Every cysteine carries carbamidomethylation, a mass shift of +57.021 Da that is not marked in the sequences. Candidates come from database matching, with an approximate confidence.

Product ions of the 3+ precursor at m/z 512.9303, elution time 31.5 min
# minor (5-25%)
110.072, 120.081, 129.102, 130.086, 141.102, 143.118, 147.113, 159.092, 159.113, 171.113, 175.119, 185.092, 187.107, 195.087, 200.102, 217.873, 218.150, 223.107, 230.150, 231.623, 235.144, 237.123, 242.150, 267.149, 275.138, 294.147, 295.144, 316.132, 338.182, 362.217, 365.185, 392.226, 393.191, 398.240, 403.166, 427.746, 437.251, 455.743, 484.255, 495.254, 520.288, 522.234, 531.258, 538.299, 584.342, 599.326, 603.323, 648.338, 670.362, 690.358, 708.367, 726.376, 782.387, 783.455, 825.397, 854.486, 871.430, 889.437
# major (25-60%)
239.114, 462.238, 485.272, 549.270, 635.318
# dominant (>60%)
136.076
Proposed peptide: THVVTTSYVSPAM(ox)K
How sure: very strong, 99%
Modified residues: oxidation on M13; Error: +2.4 ppm; Explained intensity: 60%; Organism: Phaffia rhodozyma; Neutral mass: 1535.769 Da; Order not fixed by the main ion series: T1-H2, T6-S7
Ions assigned: 147.113 = y1, 294.147 = y2, 365.185 = y3, 462.238 = y4, 231.623 = y4^2+, 549.270 = y5, 275.138 = y5^2+, 648.338 = y6, 239.114 = b2, 338.182 = b3, 437.251 = b4, 538.299 = b5, 726.376 = b7, 889.437 = b8, 129.102 = y1-H2O, 130.086 = y1-NH3, 230.150 = y2-CH4SO, 398.240 = y4-CH4SO, 223.107 = y4-NH3^2+, 485.272 = y5-CH4SO, 531.258 = y5-H2O, 584.342 = y6-CH4SO, 520.288 = b5-H2O, 708.367 = b7-H2O, 871.430 = b8-H2O, 159.113 = int. VS-CO, 185.092 = int. SP, 187.107 = int. VS, 316.132 = int. PAM(ox), 403.166 = int. SPAM(ox), 110.072 = immonium H, 136.076 = immonium Y

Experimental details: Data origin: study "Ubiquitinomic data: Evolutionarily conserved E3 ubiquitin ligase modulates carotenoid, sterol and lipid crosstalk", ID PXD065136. This one is from Phaffia rhodozyma. Recorded for this sample: strain: CBS 6938; genotype: wild type; material: cells; time: 12 h culture; extract: K-ε-GG ubiquitin remnant peptide enrichment. Proteins were subjected to digestion with trypsin. Instrument: Q Exactive HF-X; fragmentation: HCD.